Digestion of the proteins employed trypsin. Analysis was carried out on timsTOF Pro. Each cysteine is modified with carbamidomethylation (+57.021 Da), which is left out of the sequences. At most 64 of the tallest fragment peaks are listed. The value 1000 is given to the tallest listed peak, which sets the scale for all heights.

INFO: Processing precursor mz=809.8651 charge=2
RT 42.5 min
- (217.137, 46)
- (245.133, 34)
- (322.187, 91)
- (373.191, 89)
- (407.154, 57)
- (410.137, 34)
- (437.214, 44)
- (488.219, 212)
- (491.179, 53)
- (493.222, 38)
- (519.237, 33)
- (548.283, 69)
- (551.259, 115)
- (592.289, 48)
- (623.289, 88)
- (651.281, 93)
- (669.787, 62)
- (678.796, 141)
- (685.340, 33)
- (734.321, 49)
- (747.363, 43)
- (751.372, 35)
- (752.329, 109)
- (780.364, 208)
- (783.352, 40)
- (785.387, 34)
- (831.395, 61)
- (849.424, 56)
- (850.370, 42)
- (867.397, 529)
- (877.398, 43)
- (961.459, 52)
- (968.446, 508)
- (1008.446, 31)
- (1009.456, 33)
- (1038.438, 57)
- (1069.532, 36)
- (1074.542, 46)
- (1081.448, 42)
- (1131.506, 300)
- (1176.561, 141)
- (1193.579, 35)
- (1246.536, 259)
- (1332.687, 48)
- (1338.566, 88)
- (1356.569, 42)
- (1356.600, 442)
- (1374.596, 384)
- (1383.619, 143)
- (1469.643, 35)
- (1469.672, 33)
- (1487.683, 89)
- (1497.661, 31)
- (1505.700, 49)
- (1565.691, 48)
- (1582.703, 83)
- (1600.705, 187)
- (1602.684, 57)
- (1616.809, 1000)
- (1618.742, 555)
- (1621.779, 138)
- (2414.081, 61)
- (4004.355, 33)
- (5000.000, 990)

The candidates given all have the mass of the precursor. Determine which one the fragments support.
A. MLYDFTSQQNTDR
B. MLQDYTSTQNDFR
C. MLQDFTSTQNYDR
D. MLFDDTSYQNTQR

B - MLQDYTSTQNDFR.

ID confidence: secure, 99%
Peak labels: 217.137 a2, 245.133 b2, 322.187 y2, 373.191 b3, 407.154 int(QDY), 437.214 y3, 488.219 b4, 551.259 y4, 623.289 a5, 651.281 b5, 678.796 y11-H2O(2+), 734.321 b6-H2O, 752.329 b6, 780.364 y6, 850.370 y7-NH3, 867.397 y7, 968.446 y8, 1131.506 y9, 1246.536 y10, 1374.596 y11, 1469.672 y12-H2O, 1487.683 y12